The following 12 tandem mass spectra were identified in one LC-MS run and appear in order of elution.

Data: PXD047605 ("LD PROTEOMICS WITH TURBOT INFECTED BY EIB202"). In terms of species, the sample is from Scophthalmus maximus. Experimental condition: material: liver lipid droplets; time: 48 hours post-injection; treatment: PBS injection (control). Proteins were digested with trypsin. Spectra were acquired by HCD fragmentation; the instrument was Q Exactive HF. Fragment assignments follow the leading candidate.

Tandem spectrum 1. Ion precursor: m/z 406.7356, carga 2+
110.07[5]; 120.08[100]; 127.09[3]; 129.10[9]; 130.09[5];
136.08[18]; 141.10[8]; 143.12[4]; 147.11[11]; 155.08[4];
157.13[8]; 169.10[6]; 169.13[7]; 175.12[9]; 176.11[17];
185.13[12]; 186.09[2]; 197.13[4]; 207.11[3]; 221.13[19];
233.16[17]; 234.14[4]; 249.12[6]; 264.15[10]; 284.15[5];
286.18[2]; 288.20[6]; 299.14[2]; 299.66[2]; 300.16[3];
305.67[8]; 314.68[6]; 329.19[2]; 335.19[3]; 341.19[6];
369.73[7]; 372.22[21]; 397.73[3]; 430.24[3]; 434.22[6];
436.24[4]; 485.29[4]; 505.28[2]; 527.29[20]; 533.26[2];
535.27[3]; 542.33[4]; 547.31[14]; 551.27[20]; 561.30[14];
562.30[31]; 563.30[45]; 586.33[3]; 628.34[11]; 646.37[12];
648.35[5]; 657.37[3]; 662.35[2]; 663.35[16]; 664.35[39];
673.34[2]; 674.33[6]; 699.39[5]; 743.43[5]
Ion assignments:
a(2)+	157.13
y(1)+	175.12
b(2)+	185.13
y(4)-NH3++	207.11
y(5)++	264.15
b(3)+	286.18
y(6)-H2O++	305.67
y(6)++	314.68
y(3)+	329.19
y(7)-H2O++	341.19
parent-H2O++	397.73
y(4)+	430.24
y(5)+	527.29
y(6)+	628.34
y(7)+	699.39
Best match: LATPTGPR - secure
Modifications: none | Calculated monoisotopic mass: 811.4552 Da | Precursor error: +1.8 ppm | Share of listed intensity explained: 17% | Order not shown by the fragments: G6-P7

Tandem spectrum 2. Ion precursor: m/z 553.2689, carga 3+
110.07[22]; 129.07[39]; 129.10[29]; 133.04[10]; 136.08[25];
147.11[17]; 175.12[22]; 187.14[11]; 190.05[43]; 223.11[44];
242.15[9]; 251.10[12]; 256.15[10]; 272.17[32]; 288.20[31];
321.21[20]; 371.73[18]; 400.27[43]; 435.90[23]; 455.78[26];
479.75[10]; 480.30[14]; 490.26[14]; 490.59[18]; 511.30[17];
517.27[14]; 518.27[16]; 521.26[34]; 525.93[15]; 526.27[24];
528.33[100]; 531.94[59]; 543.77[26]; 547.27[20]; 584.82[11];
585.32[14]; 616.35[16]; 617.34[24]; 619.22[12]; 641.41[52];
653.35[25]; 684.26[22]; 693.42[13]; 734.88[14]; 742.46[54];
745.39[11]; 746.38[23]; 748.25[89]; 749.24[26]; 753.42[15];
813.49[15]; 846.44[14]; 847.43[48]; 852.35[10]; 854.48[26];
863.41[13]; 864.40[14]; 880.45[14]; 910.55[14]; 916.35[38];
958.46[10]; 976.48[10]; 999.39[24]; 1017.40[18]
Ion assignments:
imm. H	110.07
imm. Y	136.08
y(1)+	175.12
b(1)+	190.05
int LQ	242.15
y(4)-NH3++	256.15
y(2)+	272.17
y(5)++	321.21
y(6)++	371.73
y(3)+	400.27
y(11)+++	435.90
y(8)++	455.78
y(12)+++	490.26
y(12)+++ M+1	490.59
y(4)-NH3+	511.30
y(4)+	528.33
parent-CH4SO+++	531.94
parent-H2O+++	547.27
y(10)++	584.82
y(10)++ M+1	585.32
b(4)+	619.22
y(5)+	641.41
y(11)++	653.35
b(5)-CH4SO+	684.26
y(12)++	734.88
y(6)+	742.46
y(7)+	813.49
b(7)-CH4SO+	852.35
y(8)+	910.55
b(7)+	916.35
b(8)-H2O+	999.39
b(8)+	1017.40
Best match: [Acetyl]-M[Oxidation]YHEEPATLQKPR - probable
Modifications: acetylation on the N-terminus and oxidation on M1 | Calculated monoisotopic mass: 1656.7930 Da | Precursor error: -4.9 ppm | Share of listed intensity explained: 54% | Order not shown by the fragments: none

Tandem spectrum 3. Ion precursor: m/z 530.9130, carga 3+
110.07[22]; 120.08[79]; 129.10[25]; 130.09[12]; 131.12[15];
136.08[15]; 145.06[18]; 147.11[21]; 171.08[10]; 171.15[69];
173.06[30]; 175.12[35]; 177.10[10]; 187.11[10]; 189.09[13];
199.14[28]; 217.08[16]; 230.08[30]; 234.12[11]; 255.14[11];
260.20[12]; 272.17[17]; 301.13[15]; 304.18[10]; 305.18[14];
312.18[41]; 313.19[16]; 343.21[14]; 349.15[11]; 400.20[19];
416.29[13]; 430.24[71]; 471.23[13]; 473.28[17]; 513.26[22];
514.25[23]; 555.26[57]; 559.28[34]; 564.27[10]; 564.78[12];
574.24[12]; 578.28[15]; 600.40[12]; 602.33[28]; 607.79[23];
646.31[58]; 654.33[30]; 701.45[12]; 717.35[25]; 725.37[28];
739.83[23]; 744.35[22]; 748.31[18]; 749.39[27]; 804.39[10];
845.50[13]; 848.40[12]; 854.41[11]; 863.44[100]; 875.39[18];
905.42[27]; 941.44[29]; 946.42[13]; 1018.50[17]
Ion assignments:
imm. H	110.07
imm. F	120.08
a(2)+	145.06
b(2)+	173.06
y(1)+	175.12
b(3)+	230.08
y(2)+	312.18
int GGFS	349.15
y(9)++	471.23
y(5)+	555.26
y(11)++	564.27
y(11)++ M+1	564.78
y(12)++	607.79
y(6)+	654.33
y(7)+	725.37
y(8)+	854.41
y(9)+	941.44
Best match: DGGFSSVSEAVGADHR - probable
Modifications: none | Calculated monoisotopic mass: 1589.7070 Da | Precursor error: +6.4 ppm | Share of listed intensity explained: 32% | Order not shown by the fragments: D1-G2, S6-V7, G12-D14
Further peaks fit a co-eluting peptide: VVNFEVQAR/2 at m/z 531.29, with b(2)+ 199.14, b(3)+ 313.19, y(4)+ 473.28, y(5)+ 602.33, y(6)+ 749.39, y(7)+ 863.44

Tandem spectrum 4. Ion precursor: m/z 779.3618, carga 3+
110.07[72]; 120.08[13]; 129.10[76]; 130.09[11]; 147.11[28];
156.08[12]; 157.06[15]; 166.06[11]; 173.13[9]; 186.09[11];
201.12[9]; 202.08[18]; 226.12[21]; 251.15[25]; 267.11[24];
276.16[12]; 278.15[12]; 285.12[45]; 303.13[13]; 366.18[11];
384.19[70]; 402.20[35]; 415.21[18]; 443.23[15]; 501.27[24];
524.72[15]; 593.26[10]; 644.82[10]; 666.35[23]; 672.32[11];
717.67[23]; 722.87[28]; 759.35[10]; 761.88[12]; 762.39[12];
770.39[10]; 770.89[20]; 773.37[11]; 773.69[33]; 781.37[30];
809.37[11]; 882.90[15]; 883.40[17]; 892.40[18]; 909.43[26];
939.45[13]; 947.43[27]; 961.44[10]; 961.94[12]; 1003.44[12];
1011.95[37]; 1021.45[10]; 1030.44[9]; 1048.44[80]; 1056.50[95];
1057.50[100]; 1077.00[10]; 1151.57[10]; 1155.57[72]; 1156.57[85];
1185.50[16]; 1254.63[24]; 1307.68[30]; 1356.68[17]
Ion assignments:
imm. H	110.07
imm. F	120.08
y(1)-H2O+	129.10
y(1)-NH3+	130.09
y(1)+	147.11
b(2)+	186.09
y(2)+	278.15
y(3)+	415.21
b(4)+	443.23
y(8)++	524.72
y(9)++	593.26
b(11)++	644.82
y(17)+++	717.67
parent-H2O+++	773.37
parent-NH3+++	773.69
y(13)++	809.37
y(14)++	882.90
y(14)++ M+1	883.40
y(15)++	947.43
b(16)++	961.44
b(16)++ M+1	961.94
y(16)-NH3++	1003.44
y(16)++	1011.95
b(9)-NH3+	1021.45
y(8)-H2O+	1030.44
y(8)+	1048.44
b(10)+	1151.57
y(9)+	1185.50
Best match: ANKEEFTAFLHPEEYDHMK - secure
Modifications: none | Calculated monoisotopic mass: 2335.0579 Da | Precursor error: +2.4 ppm | Share of listed intensity explained: 38% | Taxon: Scophthalmus maximus | Order not shown by the fragments: A1-N2, T7-L10, P12-D16

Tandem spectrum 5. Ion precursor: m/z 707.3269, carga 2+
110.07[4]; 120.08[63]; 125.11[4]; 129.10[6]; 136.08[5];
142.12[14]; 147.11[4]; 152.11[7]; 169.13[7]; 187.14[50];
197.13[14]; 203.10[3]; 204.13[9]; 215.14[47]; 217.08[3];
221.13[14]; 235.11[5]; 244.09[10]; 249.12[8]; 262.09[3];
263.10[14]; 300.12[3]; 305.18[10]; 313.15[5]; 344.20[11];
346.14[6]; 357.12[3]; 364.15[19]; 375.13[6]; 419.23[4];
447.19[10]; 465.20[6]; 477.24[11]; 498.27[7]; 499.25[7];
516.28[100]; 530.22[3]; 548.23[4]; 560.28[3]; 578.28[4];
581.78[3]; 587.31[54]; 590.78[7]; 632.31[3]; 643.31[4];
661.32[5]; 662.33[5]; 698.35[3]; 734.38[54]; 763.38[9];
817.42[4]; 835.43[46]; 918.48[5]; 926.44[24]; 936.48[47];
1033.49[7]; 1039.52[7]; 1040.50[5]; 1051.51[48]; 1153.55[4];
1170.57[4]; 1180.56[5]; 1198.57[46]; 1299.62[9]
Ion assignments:
imm. Y	136.08
b(2)+	244.09
b(3)-H2O+	357.12
b(3)+	375.13
y(5)+	662.33
y(6)+	763.38
y(7)+	926.44
y(8)+	1039.52
y(9)+	1170.57
Best match: ENMIYTVDC[Carbamidomethyl]LR - probable
Modifications: carbamidomethylation on C9 | Calculated monoisotopic mass: 1412.6428 Da | Precursor error: -2.5 ppm | Share of listed intensity explained: 8% | Order not shown by the fragments: E1-N2, V7-R11
Further peaks fit a co-eluting peptide: LTFDTTFAPNTGK/2 at m/z 706.86, with y(1)+ 147.11, y(2)+ 204.13, b(2)+ 215.14, y(3)+ 305.18, b(4)+ 477.24, y(5)+ 516.28, b(5)+ 578.28, y(6)+ 587.31, y(7)+ 734.38, y(8)+ 835.43, y(9)+ 936.48, y(10)+ 1051.51, y(11)+ 1198.57, y(12)+ 1299.62

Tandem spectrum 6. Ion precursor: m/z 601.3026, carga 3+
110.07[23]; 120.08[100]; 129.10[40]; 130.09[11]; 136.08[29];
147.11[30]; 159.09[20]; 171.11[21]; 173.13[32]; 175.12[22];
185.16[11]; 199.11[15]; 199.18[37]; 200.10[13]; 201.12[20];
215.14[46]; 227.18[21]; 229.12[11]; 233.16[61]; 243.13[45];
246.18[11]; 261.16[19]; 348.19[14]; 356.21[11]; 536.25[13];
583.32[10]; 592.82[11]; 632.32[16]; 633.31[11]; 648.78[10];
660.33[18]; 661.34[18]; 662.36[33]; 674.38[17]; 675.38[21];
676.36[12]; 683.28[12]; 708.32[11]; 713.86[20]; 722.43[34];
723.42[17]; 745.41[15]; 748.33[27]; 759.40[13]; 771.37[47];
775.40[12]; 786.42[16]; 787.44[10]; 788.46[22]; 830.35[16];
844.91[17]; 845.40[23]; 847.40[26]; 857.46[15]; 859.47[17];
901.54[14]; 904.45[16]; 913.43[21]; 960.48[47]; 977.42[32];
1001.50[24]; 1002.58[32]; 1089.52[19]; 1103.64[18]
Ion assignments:
imm. H	110.07
imm. F	120.08
y(1)-H2O+	129.10
y(1)-NH3+	130.09
imm. Y	136.08
y(1)+	147.11
a(2)+	233.16
y(2)+	246.18
b(2)+	261.16
a(3)+	348.19
y(10)++	632.32
y(11)++	713.86
y(6)+	722.43
y(12)++	771.37
y(13)++	844.91
y(7)+	859.47
Best match: LFDYFEQHPELHVK - secure
Modifications: none | Calculated monoisotopic mass: 1800.8835 Da | Precursor error: +1.4 ppm | Share of listed intensity explained: 34% | Order not shown by the fragments: F5-Q7, P9-H12
Further peaks fit a co-eluting peptide: LIFFM[Oxidation]GAM[Oxidation]NK/2 at m/z 602.30, with b(2)+ 227.18, y(5)+ 536.25, y(6)+ 683.28, y(7)+ 830.35, y(8)+ 977.42

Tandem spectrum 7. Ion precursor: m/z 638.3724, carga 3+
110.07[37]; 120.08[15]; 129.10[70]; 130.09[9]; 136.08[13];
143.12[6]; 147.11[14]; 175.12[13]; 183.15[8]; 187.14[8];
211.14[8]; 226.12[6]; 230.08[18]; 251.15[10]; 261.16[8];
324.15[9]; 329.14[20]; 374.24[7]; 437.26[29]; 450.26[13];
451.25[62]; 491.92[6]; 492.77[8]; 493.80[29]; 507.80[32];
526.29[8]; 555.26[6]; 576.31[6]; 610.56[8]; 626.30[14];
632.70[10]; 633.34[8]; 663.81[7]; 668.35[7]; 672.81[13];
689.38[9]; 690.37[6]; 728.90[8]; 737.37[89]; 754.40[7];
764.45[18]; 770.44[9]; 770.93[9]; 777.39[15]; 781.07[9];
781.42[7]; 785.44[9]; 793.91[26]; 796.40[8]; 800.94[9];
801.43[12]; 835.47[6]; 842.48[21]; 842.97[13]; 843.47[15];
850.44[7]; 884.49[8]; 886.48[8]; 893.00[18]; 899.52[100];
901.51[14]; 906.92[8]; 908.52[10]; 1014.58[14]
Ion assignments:
imm. H	110.07
y(1)-H2O+	129.10
y(1)-NH3+	130.09
y(1)+	147.11
int IP-CO	183.15
int IP	211.14
int HI	251.15
y(2)+	261.16
y(3)+	374.24
y(8)++	450.26
b(9)++	451.25
b(10)++	507.80
int PLLSD	526.29
y(5)+	576.31
parent-NH3+++	632.70
b(7)-H2O+	633.34
y(6)+	689.38
b(8)+	764.45
b(15)++	770.44
y(7)-NH3+	785.44
y(16)++	842.48
y(17)++	893.00
y(8)+	899.52
b(9)+	901.51
b(10)+	1014.58
Best match: KTGGLGHIHIPLLSDLNK - secure
Modifications: none | Calculated monoisotopic mass: 1912.0894 Da | Precursor error: +3.1 ppm | Share of listed intensity explained: 50% | Order not shown by the fragments: G3-I8, P11-L12, S14-D15

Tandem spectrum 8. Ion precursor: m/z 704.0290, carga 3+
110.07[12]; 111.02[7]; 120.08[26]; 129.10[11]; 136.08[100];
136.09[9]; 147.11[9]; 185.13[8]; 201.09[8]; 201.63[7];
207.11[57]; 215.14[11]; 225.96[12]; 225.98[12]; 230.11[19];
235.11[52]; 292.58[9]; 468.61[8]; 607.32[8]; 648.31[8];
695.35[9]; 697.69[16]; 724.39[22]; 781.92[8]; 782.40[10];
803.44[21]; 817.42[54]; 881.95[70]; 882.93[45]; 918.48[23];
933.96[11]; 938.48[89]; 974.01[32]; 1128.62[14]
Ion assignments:
imm. Y	136.08
int AL	185.13
int EA	201.09
a(2)+	207.11
b(2)+	235.11
y(11)++	724.39
y(12)++	781.92
y(6)+	803.44
y(13)++	817.42
y(14)++	881.95
y(7)+	918.48
y(15)++	938.48
y(16)++	974.01
y(9)+	1128.62
Best match: YALEADRYPLDC[Carbamidomethyl]LELIR - secure
Modifications: carbamidomethylation on C12 | Calculated monoisotopic mass: 2109.0565 Da | Precursor error: +4.1 ppm | Share of listed intensity explained: 68% | Order not shown by the fragments: R7-Y8, P9-L10, C12-R17

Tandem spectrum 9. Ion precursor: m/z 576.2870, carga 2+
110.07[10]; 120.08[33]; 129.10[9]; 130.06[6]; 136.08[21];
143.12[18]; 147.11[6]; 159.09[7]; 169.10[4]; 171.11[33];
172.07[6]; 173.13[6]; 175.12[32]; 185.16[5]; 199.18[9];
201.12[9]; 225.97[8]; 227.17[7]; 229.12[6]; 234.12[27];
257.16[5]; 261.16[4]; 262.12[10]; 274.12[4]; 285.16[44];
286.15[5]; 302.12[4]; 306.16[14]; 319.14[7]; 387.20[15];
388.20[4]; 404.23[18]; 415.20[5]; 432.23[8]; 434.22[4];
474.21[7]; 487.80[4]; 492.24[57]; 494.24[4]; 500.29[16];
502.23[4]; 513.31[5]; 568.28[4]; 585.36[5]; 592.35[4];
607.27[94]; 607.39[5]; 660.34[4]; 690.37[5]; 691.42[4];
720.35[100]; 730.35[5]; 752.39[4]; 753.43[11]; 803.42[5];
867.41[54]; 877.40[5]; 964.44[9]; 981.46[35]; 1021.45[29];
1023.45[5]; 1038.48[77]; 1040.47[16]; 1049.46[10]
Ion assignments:
imm. F	120.08
a(2)+	143.12
imm. W	159.09
b(2)+	171.11
int GN	172.07
y(1)+	175.12
int LD-CO	201.12
int LD	229.12
int NF-CO	234.12
a(3)+	257.16
int FL	261.16
int NF	262.12
b(3)+	285.16
y(2)+	306.16
int GNF	319.14
a(4)+	404.23
b(4)-NH3+	415.20
b(4)+	432.23
y(3)+	492.24
y(4)+	607.27
b(6)+	660.34
y(5)+	720.35
y(6)+	867.41
y(7)-NH3+	964.44
y(7)+	981.46
y(8)-NH3+	1021.45
y(8)+	1038.48
Best match: LGNFLDWMR - secure
Modifications: none | Calculated monoisotopic mass: 1150.5593 Da | Precursor error: +0.1 ppm | Share of listed intensity explained: 75% | Order not shown by the fragments: none

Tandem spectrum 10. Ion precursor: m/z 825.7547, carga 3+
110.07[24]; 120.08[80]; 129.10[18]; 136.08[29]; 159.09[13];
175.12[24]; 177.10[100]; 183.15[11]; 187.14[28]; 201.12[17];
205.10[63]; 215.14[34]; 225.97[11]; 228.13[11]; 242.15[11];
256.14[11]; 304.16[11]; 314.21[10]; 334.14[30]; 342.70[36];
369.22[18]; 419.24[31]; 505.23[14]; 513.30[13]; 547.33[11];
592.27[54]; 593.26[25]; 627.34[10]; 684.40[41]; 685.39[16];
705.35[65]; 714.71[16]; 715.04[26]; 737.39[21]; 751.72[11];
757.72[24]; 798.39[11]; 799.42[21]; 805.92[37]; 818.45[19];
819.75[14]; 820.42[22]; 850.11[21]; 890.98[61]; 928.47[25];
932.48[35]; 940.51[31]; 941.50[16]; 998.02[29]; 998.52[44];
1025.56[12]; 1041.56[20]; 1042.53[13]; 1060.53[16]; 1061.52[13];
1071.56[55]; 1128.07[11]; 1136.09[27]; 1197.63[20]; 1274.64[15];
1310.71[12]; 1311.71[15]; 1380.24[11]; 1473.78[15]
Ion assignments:
imm. H	110.07
imm. F	120.08
imm. Y	136.08
y(1)+	175.12
a(2)+	177.10
b(2)+	205.10
b(3)+	334.14
y(5)++	342.70
y(3)+	419.24
y(8)++	513.30
y(4)+	547.33
y(5)+	684.40
y(18)+++	714.71
y(18)+++ M+1	715.04
y(12)++	737.39
y(19)+++	757.72
y(6)+	799.42
y(13)++	805.92
parent-H2O+++	819.75
y(15)++	890.98
y(16)++	940.51
y(17)++	998.02
y(17)++ M+1	998.52
y(18)++	1071.56
y(19)++	1136.09
y(10)+	1197.63
y(11)+	1310.71
y(11)+ M+1	1311.71
y(12)+	1473.78
Best match: GFEFDVGIHYIGDLLDHKPFR - secure
Modifications: none | Calculated monoisotopic mass: 2474.2383 Da | Precursor error: +1.6 ppm | Share of listed intensity explained: 59% | Order not shown by the fragments: G1-F2, G7-I8, G12-D13, P19-F20

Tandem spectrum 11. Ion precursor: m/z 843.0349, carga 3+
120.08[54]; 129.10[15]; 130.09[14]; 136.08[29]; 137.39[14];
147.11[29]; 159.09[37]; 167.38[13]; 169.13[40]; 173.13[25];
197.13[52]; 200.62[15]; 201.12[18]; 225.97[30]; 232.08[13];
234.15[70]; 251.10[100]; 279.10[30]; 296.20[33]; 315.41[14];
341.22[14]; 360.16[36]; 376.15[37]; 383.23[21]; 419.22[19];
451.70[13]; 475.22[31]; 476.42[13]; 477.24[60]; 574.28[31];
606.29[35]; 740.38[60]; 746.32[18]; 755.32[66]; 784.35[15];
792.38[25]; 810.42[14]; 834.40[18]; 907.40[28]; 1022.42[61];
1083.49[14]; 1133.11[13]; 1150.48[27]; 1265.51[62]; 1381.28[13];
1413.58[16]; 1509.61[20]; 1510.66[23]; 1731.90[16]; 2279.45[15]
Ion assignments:
imm. F	120.08
y(1)-H2O+	129.10
y(1)-NH3+	130.09
imm. Y	136.08
y(1)+	147.11
imm. W	159.09
int PV-CO	169.13
int SI-CO	173.13
int PV	197.13
int SI	201.12
y(2)+	234.15
a(2)+	251.10
b(2)+	279.10
int PVV	296.20
int DPF	360.16
b(3)+	376.15
int PVVS	383.23
b(4)+	475.22
y(4)+	477.24
b(5)+	574.28
y(5)+	606.29
y(12)-H2O++	746.32
y(12)++	755.32
y(6)+	792.38
y(7)+	907.40
y(8)+	1022.42
y(9)+	1150.48
y(10)+	1265.51
y(12)+	1509.61
Best match: DYPVVSIEDPFDQDDWEGWSK - secure
Modifications: none | Calculated monoisotopic mass: 2526.0863 Da | Precursor error: -1.4 ppm | Share of listed intensity explained: 75% | Order not shown by the fragments: D1-Y2, S6-D9, P10-F11, G18-W19

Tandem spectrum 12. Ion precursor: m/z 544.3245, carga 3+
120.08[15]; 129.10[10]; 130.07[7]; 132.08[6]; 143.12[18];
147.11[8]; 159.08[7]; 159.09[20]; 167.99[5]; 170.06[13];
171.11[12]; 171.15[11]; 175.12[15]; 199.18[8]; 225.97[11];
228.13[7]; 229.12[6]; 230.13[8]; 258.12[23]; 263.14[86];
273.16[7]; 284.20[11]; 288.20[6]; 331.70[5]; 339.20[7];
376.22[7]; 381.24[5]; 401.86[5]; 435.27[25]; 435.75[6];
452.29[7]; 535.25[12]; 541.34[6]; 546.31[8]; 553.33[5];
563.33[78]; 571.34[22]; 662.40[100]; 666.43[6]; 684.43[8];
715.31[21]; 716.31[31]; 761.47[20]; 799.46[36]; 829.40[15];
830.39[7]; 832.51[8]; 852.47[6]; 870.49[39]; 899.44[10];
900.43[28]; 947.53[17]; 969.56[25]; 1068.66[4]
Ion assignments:
imm. F	120.08
int AV-CO	143.12
int AV	171.11
y(1)+	175.12
int VQ	228.13
int VE	229.12
y(2)+	288.20
y(5)++	331.70
b(3)-H2O+	339.20
y(6)++	381.24
y(3)+	435.27
b(8)++	435.75
y(4)-NH3+	546.31
b(5)-H2O+	553.33
y(4)+	563.33
b(5)+	571.34
y(5)+	662.40
b(6)+	684.43
y(6)+	761.47
b(7)+	799.46
y(7)+	832.51
b(8)-H2O+	852.47
b(8)+	870.49
y(8)+	947.53
b(9)+	969.56
Best match: KVETILDAVVQFLR - secure
Modifications: none | Calculated monoisotopic mass: 1629.9454 Da | Precursor error: +3.8 ppm | Share of listed intensity explained: 56% | Order not shown by the fragments: K1-I5